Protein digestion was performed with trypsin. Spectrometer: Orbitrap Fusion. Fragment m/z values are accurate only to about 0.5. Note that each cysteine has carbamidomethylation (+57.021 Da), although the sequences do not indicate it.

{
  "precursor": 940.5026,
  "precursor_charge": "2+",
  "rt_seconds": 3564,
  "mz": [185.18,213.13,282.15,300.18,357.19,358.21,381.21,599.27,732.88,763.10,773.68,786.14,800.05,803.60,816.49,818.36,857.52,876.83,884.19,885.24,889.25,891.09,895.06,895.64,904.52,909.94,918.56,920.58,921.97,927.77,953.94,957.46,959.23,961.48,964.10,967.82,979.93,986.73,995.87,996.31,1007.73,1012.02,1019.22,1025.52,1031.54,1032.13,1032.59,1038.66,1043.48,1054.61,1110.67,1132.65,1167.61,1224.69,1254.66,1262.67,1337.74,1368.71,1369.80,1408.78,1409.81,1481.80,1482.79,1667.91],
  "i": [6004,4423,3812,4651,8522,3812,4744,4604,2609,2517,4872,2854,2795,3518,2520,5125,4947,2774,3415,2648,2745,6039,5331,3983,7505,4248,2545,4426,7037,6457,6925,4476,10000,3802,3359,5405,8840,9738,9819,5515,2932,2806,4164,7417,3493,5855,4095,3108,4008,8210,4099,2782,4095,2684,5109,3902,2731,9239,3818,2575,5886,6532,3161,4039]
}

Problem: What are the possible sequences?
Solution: IVSVLNSIDNLLSSYDK
Posterior probability: 99%

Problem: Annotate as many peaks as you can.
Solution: {"599.27": "y5+", "1054.61": "y9+", "1167.61": "y10+", "1254.66": "y11+", "1368.71": "y12+", "1481.80": "y13+", "1667.91": "y15+", "884.19": "y16++", "213.13": "b2+", "300.18": "b3+", "282.15": "b3-H2O+", "381.21": "b4-H2O+", "185.18": "a2+", "1369.80": "y12+ M+1", "1482.79": "y13+ M+1"}

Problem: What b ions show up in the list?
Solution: b2 and b3.

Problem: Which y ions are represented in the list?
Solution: y5, y9, y10, y11, y12, y13, y15 and y16.

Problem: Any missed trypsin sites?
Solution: None.